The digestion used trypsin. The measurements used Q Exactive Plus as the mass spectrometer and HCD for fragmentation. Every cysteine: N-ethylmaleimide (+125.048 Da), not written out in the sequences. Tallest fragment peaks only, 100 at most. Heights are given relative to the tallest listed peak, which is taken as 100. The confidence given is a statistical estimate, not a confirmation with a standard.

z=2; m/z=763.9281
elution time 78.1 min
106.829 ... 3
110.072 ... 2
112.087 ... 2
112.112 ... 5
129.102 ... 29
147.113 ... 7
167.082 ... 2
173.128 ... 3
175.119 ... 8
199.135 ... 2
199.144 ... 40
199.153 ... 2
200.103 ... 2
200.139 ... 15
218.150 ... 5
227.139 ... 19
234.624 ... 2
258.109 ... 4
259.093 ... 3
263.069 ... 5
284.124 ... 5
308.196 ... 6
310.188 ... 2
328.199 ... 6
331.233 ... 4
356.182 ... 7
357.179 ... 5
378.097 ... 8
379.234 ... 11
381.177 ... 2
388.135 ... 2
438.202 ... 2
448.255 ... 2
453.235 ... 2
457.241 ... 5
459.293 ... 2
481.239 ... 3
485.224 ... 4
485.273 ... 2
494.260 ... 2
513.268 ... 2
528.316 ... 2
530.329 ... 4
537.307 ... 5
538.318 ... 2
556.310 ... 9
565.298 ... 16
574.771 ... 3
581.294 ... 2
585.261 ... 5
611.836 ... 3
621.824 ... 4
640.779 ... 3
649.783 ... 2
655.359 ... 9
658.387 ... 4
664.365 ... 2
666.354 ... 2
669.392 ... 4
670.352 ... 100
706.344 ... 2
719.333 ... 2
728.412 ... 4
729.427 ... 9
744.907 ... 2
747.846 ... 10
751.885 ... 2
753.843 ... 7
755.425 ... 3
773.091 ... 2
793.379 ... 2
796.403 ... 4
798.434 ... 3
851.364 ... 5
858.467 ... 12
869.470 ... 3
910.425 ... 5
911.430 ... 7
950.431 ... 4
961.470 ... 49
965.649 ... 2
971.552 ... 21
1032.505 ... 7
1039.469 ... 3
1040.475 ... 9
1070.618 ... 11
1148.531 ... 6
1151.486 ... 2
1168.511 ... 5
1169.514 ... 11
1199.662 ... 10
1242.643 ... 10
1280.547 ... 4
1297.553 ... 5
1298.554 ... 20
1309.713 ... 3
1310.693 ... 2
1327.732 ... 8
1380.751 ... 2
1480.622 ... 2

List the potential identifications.
AKQEVLEAQAQLAK - 99%

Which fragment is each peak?
y1-H2O at 129.102; y9 at 971.552; b2 at 200.139; y8 at 858.467; y10 at 1070.618; y11 at 1199.662; b12 2+ at 655.359; b5 at 556.310; y7 at 729.427; y12 at 1327.732; y1 at 147.113; b3 at 328.199; y2 at 218.150; b4 at 457.241; QEV internal at 357.179; y6 at 658.387; b6 at 669.392; y5 at 530.329; y3 at 331.233; y13 2+ at 728.412; parent-NH3 2+ at 755.425; b8 at 869.470; b7 at 798.434; b12 at 1309.713; b13 at 1380.751; y12 2+ at 664.365; y12-NH3 at 1310.693; y4 at 459.293; a5 at 528.316; KQEV internal at 485.273; b3-H2O at 310.188
Another precursor seems to contribute: DAPPLAPASSGVSNSR, 2+, precursor 763.38. Ions: y1 at 175.119; b3 at 284.124; b4 at 381.177; b5 at 494.260; b6 at 565.298; y7 at 706.344; y8 at 793.379; y10 at 961.470; y11 at 1032.505; y13 at 1242.643